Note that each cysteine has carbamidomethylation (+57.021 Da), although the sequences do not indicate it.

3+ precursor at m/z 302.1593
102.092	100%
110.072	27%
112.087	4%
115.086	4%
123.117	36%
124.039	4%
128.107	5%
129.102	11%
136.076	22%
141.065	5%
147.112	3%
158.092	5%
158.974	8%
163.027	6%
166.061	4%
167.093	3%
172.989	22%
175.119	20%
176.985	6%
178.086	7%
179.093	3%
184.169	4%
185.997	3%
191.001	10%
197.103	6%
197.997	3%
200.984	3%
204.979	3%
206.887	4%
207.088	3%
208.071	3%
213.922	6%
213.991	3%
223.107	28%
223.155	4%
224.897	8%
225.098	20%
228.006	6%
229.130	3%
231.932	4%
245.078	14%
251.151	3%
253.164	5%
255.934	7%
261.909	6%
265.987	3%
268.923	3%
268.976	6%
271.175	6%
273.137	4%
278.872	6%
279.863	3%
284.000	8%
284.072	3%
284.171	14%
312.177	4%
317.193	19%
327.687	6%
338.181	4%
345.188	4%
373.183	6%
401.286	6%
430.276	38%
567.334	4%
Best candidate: SYSHLAAR
Confidence: 0.99
Close rivals: -
Elemental formula: C39H61N13O12
Calculated monoisotopic mass: 903.4563 Da
Mass error: -0.2 ppm
Share of listed intensity explained: 32%
Cleavages seen: 5 of 7
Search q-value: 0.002
Measured neutral mass: 903.456 Da
Termini: one end was not made by the enzyme
Residues the ladder does not order: S1-Y2
Fragment matches: 110.072 H immonium | 112.087 R-NH3 immonium | 136.076 Y immonium | 158.092 y1-NH3 | 175.119 y1 | 223.107 a2 | 229.130 y2-NH3 | 284.171 y5 2+ | 317.193 y3 | 327.687 y6 2+ | 338.181 SHL internal | 430.276 y4 | 567.334 y5

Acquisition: Digest: trypsin. Spectra were recorded on Q Exactive HF using HCD fragmentation.